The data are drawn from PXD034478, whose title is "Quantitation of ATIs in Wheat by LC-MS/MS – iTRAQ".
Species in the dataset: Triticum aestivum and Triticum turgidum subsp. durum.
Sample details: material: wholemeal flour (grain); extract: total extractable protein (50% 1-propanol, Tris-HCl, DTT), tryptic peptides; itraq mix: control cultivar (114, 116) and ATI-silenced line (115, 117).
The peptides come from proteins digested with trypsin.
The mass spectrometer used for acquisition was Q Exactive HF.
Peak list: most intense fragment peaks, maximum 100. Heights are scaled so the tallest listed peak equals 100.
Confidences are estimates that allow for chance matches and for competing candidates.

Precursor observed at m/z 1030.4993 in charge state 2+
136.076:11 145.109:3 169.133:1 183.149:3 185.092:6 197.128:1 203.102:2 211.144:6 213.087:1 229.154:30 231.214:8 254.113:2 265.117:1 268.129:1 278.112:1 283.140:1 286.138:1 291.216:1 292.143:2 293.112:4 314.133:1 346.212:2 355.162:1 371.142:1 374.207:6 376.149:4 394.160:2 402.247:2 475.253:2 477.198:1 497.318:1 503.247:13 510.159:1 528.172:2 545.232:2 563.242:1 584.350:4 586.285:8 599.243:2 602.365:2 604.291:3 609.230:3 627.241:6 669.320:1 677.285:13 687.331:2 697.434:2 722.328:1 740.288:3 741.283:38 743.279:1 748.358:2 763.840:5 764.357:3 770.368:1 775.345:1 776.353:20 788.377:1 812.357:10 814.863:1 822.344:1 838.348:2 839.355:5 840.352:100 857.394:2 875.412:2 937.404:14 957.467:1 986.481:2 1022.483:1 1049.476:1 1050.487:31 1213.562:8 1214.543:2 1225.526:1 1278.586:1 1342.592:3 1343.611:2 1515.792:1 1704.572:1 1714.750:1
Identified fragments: y2 +PL at 229.15; b1 +[iTRAQ4plex]-M[Oxidation] at 292.14; b3 +C[Methylthio]S at 528.17; b4 +V at 627.24; b5 +N at 741.28; b6 +V at 840.35; b7 +P at 937.40; b8 +L at 1050.49; b10 +YE at 1342.59; y2-H2O at 211.14; y14-NH3 at 1515.79; b3-H2O at 510.16; b4-CH4SO at 563.24; b4-H2O at 609.23; b5-CH4SO at 677.29; b6-CH4SO at 776.35; b6-H2O at 822.34; b10-CH4SO at 1278.59; b14-H2O at 1714.75; a4 at 599.24; a6 at 812.36; int VP-CO at 169.13; int TT-H2O at 185.09; int VP at 197.13; int TT at 203.10; int YE-CO at 265.12; int YE at 293.11; int PLY at 374.21; int YET-H2O at 376.15; int YET at 394.16; int PLYE at 503.25; imm(Y) at 136.08; intact tag at 145.11
Proposed peptide: [iTRAQ4plex]-M[Oxidation]C[Methylthio]SVNVPLYETTTSVPL (prob. 0.99)
Chemical formula: C86[13C]3H146N19[15N]O29S3; Theoretical neutral mass: 2058.9798 Da; Intensity explained: 76%; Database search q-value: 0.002; Measured neutral mass: 2058.984 Da